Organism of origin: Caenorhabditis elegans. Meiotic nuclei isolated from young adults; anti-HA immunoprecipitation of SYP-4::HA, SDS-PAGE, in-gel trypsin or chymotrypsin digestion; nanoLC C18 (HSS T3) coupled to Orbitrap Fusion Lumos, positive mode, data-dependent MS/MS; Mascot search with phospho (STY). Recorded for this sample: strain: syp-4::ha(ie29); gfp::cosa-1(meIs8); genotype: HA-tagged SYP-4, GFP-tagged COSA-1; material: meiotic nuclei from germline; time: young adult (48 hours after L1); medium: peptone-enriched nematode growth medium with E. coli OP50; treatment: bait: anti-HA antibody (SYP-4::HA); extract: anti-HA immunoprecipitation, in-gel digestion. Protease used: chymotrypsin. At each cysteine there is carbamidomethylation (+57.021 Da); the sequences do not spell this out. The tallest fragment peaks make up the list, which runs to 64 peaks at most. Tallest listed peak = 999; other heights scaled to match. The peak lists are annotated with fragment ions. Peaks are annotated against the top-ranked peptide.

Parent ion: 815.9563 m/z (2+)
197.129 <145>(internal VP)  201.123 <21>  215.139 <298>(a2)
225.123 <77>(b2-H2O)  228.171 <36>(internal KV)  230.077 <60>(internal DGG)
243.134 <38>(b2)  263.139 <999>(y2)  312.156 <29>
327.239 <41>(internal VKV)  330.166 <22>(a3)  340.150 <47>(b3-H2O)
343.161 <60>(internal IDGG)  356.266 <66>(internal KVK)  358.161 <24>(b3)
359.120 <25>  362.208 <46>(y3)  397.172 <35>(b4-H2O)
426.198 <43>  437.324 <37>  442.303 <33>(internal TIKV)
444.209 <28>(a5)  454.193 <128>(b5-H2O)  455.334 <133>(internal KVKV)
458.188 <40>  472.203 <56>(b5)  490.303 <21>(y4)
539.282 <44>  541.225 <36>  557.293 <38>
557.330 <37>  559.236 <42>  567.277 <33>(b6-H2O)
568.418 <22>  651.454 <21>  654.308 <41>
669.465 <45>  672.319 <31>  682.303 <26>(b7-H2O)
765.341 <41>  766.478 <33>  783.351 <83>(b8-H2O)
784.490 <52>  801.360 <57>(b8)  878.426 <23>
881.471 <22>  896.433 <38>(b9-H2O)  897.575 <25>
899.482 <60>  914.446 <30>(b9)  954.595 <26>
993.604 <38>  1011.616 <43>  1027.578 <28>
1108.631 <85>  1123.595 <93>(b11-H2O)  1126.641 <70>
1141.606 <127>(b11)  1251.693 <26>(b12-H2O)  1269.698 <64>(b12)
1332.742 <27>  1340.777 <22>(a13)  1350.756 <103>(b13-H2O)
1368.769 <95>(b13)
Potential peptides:
* EIDGGLDTIKVKVPF (confidence 99%)
PTMs: none | Formula: C75H123N17O23 | Calculated mass: 1629.8978 Da | Error: +0.2 ppm | Matched intensity: 74% | Bond coverage: 8 of 14 | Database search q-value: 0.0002 | From protein: Electron transfer flavoprotein subunit beta (etfb-1, Q9TXI4) | Species: Caenorhabditis elegans | Peptide ends: one end was not made by the enzyme | Order taken from the database: E1-I2, L6-T8, K10-V11, P14-F15